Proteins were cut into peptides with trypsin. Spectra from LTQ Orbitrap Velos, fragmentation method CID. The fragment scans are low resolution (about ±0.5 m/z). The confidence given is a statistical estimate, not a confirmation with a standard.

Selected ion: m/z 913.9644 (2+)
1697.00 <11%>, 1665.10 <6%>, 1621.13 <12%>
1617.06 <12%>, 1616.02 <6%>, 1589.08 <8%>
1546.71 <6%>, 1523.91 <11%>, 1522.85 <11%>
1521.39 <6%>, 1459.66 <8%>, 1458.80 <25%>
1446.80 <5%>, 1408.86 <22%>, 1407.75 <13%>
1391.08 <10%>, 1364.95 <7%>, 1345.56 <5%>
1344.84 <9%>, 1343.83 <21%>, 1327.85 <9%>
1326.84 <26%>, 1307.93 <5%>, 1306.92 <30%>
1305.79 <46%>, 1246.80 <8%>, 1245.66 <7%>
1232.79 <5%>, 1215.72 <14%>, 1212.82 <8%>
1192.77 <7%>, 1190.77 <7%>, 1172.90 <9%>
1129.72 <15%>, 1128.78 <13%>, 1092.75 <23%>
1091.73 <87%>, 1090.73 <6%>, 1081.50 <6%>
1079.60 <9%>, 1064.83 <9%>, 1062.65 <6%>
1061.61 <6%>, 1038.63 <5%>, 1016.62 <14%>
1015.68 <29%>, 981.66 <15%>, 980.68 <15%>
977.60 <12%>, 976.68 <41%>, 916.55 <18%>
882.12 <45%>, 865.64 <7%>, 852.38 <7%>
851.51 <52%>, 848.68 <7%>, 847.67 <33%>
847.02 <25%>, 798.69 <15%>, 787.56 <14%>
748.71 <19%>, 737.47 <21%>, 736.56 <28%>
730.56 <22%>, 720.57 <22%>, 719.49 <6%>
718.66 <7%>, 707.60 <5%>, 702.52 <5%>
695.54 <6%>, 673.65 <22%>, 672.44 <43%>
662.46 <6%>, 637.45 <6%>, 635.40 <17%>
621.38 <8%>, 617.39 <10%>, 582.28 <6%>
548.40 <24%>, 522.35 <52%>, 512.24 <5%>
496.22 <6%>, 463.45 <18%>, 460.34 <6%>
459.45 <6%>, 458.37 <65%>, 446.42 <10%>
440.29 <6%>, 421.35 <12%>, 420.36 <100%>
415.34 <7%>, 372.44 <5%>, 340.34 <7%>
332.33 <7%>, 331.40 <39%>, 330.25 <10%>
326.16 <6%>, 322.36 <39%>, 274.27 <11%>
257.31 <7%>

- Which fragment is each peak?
  274.27 [y2 +VR] | 421.35 [y3 +M[Oxidation]] | 522.35 [y4 +T] | 637.45 [y5 +D] | 736.56 [y6 +V] | 851.51 [y7 +D] | 980.68 [y8 +E] | 1079.60 [y9 +V] | 1192.77 [y10 +L] | 1407.75 [y12 +QS] | 420.36 [b1 +[iTRAQ8plex]-D] | 548.40 [b2 +Q] | 635.40 [b3 +S] | 847.67 [b5 +LV] | 976.68 [b6 +E] | 1091.73 [b7 +D] | 1190.77 [b8 +V] | 1305.79 [b9 +D] | 257.31 [y2-NH3] | 1061.61 [y9-H2O] | 617.39 [b3-H2O] | 730.56 [b4-H2O] | 720.57 [a4] | 848.68 [b5 isotope] | 852.38 [y7 isotope] | 977.60 [b6 isotope] | 1092.75 [b7 isotope] | 1306.92 [b9 isotope]

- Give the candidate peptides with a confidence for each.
  [iTRAQ8plex]-DQSLVEDVDTM[Oxidation]VR
Estimated probability: 90%
Alternative assignments: nothing close

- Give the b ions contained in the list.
  b1, b2, b3, b5, b6, b7, b8 and b9.